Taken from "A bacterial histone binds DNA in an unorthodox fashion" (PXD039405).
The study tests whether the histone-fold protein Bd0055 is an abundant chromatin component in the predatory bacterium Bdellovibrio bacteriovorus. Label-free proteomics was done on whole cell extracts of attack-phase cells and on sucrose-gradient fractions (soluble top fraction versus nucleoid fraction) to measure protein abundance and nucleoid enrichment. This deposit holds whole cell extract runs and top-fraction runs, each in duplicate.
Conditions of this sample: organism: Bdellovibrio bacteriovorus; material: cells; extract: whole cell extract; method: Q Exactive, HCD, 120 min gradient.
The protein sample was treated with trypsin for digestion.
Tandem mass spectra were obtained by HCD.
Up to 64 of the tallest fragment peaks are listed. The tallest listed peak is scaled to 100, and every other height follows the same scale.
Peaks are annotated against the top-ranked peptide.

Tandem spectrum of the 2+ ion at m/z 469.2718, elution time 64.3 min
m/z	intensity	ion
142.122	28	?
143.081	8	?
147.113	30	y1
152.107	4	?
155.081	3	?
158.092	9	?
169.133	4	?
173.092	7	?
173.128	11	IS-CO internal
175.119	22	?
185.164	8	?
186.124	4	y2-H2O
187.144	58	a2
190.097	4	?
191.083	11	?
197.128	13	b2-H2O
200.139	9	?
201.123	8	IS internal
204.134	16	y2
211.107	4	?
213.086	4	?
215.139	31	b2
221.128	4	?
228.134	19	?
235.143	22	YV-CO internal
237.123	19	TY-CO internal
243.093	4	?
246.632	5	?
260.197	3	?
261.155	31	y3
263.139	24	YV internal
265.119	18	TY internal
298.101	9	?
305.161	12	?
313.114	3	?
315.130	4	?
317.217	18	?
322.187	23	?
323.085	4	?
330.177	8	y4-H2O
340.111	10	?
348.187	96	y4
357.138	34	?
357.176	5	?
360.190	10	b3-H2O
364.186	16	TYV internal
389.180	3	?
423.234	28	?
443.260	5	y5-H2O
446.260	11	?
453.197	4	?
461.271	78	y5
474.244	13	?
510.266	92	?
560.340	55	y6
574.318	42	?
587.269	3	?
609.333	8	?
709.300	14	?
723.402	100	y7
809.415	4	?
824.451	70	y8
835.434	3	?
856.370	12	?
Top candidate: ITYVISGGK, 99%
Modifications: none
Chemical formula: C43H72N10O13
Matched intensity: 58%
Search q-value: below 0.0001
Protein's organism: Bdellovibrio bacteriovorus
Observed mass: 936.529 Da